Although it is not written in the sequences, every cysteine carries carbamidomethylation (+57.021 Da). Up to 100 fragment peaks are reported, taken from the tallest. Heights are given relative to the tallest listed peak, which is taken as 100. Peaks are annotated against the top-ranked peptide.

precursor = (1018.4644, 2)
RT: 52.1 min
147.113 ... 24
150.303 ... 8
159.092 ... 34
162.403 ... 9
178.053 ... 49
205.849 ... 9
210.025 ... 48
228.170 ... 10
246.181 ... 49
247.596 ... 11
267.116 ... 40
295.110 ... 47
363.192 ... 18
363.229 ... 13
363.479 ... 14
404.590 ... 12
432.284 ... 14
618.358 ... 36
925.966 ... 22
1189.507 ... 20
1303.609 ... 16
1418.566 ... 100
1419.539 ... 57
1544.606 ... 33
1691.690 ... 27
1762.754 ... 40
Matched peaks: y1+ = 147.113; y2+ = 246.181; y4+ = 432.284; y5+ = 618.358; b2+ = 295.110; b9+ = 1189.507; b11+ = 1418.566; b13+ = 1691.690; y2-H2O+ = 228.170; a2+ = 267.116; W immonium = 159.092
Top hit: MYVTMDRYENDWSVVK (90%)
Formula: C90H134N22O28S2
Monoisotopic mass: 2034.9179 Da
Explained intensity: 53%
Backbone bonds with an ion: 7 of 15
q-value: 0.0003
Neutral mass: 2034.914 Da

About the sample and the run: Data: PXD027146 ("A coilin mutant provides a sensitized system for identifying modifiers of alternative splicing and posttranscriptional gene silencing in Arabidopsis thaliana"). The material is from Arabidopsis thaliana. Recorded for this sample: strain: Col-0; material: seedlings; time: 2 weeks old. The proteins underwent trypsin digestion. Note that the data were acquired on Q Exactive with HCD fragmentation.